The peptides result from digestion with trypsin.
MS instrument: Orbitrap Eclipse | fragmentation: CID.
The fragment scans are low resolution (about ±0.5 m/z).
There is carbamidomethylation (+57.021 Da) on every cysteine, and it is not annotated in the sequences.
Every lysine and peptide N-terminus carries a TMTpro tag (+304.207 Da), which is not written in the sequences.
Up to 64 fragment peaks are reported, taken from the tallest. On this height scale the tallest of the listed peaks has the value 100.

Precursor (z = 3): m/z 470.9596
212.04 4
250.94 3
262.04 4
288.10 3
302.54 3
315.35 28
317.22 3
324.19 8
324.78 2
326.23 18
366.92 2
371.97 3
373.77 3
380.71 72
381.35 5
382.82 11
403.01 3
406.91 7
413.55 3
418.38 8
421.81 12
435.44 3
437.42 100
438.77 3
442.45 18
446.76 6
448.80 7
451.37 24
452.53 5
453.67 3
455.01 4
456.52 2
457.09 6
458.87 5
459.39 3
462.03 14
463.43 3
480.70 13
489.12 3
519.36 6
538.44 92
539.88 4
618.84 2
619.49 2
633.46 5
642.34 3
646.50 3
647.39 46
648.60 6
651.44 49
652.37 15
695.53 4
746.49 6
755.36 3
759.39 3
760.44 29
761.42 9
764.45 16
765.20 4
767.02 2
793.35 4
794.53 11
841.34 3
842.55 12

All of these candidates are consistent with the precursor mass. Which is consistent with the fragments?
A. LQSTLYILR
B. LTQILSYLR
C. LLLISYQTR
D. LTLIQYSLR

Answer: B
In terms of matched b and y ions, the counts are 3 for A, 12 for B, 2 for C and 5 for D.

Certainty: very strong, 99%
Labelled peaks:
437.42  b5^2
538.44  y4
380.71  b4^2
651.44  y5
647.39  b3
760.44  b4
451.37  y3
326.23  y5^2
764.45  y6
652.37  y5 M+1
480.70  b6^2
382.82  y6^2
761.42  b4 M+1
418.38  b1
519.36  b2
452.53  y3 M+1
288.10  y2